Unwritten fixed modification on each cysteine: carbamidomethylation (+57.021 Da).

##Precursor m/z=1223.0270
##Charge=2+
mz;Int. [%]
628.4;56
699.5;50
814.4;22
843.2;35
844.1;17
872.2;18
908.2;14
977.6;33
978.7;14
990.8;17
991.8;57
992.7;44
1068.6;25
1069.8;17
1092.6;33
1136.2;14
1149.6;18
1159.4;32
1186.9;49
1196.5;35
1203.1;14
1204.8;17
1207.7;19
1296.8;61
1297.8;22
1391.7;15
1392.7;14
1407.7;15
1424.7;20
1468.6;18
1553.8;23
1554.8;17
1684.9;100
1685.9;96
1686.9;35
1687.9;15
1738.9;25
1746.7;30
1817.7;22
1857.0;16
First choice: SSGEASTSGQEQGFDYDAPAWVR
Confidence in the match: 0.90
Mods: none | Molecular formula: C104H149N29O40 | Error: -5.0 ppm | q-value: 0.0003 | Source protein: tRNA-dihydrouridine(47) synthase [NAD(P)(+)] (CHLRE_10g423400v5, A0A2K3D9C3) | Location: 63-85 | Species: Chlamydomonas reinhardtii | Order not fixed by the main ion series: G3-S8, G9-Q10, G13-F14, P19-R23
Peaks accounted for: 628.4 = y5, 699.5 = y6, 814.4 = y7, 977.6 = y8, 1092.6 = y9, 1296.8 = y11, 1424.7 = y12, 1553.8 = y13, 1738.9 = y15, 1136.2 = y21²⁺, 1149.6 = b12, 1468.6 = b15, 1746.7 = b17, 1817.7 = b18, 1407.7 = y12-NH3, 978.7 = y8 M+1, 1297.8 = y11 M+1, 1554.8 = y13 M+1

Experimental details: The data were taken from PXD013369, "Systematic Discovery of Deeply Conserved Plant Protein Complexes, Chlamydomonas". Organism: Chlamydomonas reinhardtii. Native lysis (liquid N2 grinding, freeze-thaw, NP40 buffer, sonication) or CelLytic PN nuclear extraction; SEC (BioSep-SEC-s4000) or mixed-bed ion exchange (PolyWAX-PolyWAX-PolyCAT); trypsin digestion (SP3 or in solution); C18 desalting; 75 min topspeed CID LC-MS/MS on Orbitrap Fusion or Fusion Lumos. The sample: run type: fraction series; strain: UTEX 2337 (cell wall-less); material: whole cells; extract: nuclear extract (CelLytic PN kit); method: size exclusion fractionation (BioSep-SEC-s4000), Orbitrap Fusion; fraction: 34. The protease here was trypsin. MS2 resolution: low (0.5 m/z tolerance).